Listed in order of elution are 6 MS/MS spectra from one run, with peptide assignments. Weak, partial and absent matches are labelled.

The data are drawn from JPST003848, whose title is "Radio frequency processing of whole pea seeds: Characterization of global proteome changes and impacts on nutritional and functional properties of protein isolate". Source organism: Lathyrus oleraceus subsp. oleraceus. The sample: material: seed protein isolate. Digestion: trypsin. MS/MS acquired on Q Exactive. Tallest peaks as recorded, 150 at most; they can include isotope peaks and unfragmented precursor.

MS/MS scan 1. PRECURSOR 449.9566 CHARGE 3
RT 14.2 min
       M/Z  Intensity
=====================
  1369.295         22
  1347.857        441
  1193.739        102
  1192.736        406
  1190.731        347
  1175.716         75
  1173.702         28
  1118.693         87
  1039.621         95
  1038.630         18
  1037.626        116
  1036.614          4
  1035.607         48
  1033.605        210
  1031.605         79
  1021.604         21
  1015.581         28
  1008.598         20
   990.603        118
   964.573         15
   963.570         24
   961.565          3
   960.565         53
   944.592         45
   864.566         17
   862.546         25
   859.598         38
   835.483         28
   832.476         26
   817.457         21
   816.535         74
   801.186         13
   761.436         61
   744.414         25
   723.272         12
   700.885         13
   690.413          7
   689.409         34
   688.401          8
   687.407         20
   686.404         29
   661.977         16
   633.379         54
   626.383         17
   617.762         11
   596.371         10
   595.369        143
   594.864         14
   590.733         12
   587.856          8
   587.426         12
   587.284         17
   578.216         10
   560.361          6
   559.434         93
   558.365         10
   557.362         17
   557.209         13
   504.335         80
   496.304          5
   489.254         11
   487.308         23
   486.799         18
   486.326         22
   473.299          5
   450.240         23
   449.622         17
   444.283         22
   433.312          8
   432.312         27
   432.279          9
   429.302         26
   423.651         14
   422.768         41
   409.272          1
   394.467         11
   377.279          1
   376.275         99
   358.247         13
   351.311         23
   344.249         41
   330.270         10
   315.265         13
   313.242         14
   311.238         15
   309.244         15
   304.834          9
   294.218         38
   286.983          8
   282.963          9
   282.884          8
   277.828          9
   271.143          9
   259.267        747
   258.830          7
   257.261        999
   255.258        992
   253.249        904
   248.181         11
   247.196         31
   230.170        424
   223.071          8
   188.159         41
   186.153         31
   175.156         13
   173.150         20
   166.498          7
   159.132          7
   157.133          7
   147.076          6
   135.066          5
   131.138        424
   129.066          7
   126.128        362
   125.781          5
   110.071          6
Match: no confident match

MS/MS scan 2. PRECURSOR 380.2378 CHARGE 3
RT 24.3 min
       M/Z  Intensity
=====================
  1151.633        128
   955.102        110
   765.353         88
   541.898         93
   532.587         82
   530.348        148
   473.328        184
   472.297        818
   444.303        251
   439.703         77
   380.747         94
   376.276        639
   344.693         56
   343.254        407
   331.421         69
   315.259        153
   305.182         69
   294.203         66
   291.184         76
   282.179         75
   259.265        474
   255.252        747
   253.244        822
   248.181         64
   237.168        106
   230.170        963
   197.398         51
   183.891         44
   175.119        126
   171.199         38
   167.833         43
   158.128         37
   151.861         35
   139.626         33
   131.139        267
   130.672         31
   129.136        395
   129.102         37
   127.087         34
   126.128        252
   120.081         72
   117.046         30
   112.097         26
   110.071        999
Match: none found

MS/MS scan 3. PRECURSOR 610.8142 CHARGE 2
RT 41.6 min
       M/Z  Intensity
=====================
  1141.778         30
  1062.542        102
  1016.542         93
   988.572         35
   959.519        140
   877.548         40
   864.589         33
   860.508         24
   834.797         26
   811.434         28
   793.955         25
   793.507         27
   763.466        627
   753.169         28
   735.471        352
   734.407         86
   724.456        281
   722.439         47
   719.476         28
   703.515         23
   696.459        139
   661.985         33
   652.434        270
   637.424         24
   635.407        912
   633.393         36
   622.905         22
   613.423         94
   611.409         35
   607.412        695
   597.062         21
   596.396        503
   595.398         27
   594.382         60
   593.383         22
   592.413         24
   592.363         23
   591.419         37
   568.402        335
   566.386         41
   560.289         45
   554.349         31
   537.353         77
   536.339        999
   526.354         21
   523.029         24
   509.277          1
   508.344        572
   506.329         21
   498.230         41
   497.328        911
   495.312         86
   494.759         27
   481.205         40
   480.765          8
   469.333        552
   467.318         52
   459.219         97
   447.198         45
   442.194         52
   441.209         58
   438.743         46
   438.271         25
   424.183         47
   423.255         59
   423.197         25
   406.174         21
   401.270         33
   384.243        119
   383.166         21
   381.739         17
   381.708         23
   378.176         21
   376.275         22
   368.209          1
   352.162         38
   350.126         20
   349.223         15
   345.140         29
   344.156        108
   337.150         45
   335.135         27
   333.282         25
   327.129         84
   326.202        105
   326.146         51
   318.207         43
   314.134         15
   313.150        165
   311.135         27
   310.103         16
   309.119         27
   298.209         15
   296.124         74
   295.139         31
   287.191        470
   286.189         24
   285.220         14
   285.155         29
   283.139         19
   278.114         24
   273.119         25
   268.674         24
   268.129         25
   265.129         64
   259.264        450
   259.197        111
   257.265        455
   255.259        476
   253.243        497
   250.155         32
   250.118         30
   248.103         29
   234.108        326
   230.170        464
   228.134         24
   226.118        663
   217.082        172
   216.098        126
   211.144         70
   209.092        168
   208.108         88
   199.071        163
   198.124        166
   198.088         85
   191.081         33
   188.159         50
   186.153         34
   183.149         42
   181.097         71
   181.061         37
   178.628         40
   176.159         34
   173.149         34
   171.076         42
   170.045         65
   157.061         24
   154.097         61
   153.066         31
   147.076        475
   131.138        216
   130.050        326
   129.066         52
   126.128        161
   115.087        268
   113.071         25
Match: none found

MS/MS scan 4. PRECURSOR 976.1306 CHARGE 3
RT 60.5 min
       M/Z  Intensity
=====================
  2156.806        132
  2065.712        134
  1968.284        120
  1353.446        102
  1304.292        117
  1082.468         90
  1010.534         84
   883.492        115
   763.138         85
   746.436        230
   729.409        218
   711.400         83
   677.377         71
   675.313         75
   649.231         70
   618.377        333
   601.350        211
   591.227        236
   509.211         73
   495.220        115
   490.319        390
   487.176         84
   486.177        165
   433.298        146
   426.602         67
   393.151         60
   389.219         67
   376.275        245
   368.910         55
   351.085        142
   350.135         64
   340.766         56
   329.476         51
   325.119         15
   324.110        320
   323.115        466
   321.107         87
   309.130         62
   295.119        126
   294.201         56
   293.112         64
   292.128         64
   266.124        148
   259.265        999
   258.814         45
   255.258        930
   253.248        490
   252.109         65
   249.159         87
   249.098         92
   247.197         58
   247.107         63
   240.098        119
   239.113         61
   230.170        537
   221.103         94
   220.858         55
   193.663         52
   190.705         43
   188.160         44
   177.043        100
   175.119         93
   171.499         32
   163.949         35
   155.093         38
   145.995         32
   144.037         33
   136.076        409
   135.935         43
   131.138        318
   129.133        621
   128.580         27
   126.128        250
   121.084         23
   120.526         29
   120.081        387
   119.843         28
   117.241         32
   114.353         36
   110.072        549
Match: none found

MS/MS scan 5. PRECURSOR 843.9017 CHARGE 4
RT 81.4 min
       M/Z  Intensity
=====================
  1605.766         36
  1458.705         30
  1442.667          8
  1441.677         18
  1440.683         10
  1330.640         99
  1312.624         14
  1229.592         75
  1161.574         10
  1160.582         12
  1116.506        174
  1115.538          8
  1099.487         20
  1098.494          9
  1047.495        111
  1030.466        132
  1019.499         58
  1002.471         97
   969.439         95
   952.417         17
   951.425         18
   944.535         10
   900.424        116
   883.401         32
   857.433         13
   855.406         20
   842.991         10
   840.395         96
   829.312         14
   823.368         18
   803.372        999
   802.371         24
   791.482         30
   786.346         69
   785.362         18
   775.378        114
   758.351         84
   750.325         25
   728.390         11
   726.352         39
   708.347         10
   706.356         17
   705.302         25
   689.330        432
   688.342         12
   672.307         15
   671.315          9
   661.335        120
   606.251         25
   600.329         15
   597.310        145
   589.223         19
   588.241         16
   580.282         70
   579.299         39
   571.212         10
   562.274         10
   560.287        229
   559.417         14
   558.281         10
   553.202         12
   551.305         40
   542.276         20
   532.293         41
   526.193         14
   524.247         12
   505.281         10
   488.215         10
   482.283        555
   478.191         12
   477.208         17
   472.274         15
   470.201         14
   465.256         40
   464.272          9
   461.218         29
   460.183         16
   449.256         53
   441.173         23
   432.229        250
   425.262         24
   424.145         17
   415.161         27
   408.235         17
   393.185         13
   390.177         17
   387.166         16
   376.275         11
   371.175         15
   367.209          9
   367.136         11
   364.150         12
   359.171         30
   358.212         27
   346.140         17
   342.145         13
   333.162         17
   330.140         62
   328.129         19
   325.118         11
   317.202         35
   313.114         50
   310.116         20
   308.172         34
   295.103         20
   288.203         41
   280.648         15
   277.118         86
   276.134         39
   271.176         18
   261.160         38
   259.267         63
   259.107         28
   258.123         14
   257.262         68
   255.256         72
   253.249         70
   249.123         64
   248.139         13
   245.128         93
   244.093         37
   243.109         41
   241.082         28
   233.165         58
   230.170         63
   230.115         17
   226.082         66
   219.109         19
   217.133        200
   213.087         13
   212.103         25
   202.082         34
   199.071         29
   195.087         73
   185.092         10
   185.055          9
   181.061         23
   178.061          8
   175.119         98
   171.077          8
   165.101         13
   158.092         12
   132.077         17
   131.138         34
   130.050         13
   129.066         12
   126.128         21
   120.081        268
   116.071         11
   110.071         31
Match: unidentified

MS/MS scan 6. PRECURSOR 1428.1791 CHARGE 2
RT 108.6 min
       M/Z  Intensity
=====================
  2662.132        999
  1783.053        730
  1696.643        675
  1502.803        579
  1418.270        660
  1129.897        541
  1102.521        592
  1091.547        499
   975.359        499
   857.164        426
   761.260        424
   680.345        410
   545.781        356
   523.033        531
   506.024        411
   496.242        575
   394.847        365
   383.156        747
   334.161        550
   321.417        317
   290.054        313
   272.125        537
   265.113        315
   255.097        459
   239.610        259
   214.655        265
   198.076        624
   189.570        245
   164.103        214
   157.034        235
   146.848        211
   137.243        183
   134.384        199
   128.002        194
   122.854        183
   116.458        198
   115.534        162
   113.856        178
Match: no confident match